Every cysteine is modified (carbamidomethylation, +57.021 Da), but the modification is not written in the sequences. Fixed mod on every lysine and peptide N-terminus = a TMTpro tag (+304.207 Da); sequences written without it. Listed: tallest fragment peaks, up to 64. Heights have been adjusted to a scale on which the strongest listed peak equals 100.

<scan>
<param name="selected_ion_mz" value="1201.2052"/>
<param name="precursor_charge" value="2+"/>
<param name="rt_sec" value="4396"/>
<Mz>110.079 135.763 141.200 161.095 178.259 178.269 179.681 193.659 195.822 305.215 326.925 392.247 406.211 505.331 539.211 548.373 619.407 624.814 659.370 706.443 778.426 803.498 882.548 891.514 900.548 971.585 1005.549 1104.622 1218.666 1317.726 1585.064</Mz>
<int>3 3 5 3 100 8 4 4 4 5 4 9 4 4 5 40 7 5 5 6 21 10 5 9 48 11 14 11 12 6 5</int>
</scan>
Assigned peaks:
  305.215 tag ion
  392.247 b1
  505.331 b2
  548.373 y2
  619.407 y3
  706.443 y4
  778.426 b5
  803.498 y5
  891.514 b6
  900.548 y6
  971.585 y7
  1005.549 b7
  1104.622 b8
  1218.666 b9
  1317.726 b10
Candidate: SISGEINVNVIAPPSAPK
How sure: 99%
PTMs: only the fixed ones; Chemical formula: C95[13C]14H183N23[15N]4O32; Theoretical neutral mass: 2400.3874 Da; Intensity explained: 56%; Bonds covered: 14 of 17; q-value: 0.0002; Protein match: Titin (Ttn, A2ASS6); Organism: Mus musculus; Observed mass: 2400.396 Da; Residues the ladder does not order: S3-E5, P17-K18

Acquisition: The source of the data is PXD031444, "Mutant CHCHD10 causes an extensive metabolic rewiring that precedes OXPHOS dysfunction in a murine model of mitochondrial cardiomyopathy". This one is from Mus musculus. The sample: material: heart. The peptides come from proteins digested with trypsin. These are HCD spectra acquired on Orbitrap Fusion Lumos.